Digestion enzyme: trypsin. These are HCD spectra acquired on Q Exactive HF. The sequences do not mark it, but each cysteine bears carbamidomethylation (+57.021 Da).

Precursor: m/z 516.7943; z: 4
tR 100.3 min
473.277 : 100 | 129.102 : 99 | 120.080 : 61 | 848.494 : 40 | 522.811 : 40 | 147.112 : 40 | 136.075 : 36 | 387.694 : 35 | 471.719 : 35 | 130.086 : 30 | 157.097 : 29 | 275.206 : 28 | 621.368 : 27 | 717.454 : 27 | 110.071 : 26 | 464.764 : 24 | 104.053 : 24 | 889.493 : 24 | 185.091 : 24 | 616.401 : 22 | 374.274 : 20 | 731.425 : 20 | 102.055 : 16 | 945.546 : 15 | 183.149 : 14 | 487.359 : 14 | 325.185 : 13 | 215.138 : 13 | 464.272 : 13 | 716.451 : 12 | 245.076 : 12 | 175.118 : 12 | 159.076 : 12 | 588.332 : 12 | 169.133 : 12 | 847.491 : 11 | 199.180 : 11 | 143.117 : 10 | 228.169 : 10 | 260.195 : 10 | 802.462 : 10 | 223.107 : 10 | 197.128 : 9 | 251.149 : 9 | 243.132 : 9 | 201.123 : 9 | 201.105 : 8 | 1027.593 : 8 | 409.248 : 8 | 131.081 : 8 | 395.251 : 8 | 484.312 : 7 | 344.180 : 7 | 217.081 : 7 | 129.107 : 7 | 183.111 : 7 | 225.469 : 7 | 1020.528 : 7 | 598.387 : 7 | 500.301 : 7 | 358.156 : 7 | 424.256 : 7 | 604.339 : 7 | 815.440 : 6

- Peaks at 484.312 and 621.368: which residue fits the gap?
  The gap equals 137.056 and corresponds to histidine (H), which has a residue mass of 137.059.

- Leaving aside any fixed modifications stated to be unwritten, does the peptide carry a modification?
  Nope.

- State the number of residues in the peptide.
  Its length is 18 residues.

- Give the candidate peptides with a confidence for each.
  1. KLELHPVQVMSADEIVKK, 99%

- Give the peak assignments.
  473.277 b8 2+ | 129.102 y1-H2O | 522.811 b9 2+ | 147.112 y1 | 130.086 y1-NH3 | 275.206 y2 | 621.368 b5 | 110.071 immonium H | 464.764 b8-NH3 2+ | 104.053 immonium M | 889.493 y8 | 616.401 y5 | 374.274 y3 | 731.425 y6 | 102.055 immonium E | 945.546 b8 | 487.359 y4 | 325.185 int(PVQ) | 215.138 int(LE-CO) | 464.272 b8-H2O 2+ | 245.076 int(DE) | 159.076 int(SA) | 588.332 b10 2+ | 169.133 int(PV-CO) | 228.169 int(VK) | 802.462 y7 | 197.128 int(PV) | 251.149 int(LH) | 243.132 int(LE) | 1027.593 b9-NH3 | 409.248 b7 2+ | 131.081 int(SA-CO) | 484.312 b4 | 217.081 int(DE-CO) | 1020.528 y9 | 598.387 y5-H2O | 358.156 int(DEI) | 424.256 int(PVQV) | 604.339 b5-NH3

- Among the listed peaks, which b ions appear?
  b4, b5, b7, b8, b9 and b10.

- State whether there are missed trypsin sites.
  Yes, 2: after K1 and K17.

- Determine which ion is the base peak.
  That peak, m/z 473.277, is b8 2+: the first 8 residues (KLELHPVQ), charge 2+.

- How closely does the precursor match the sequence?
  The calculated m/z comes out at 516.7935, for an error of +1.5 ppm.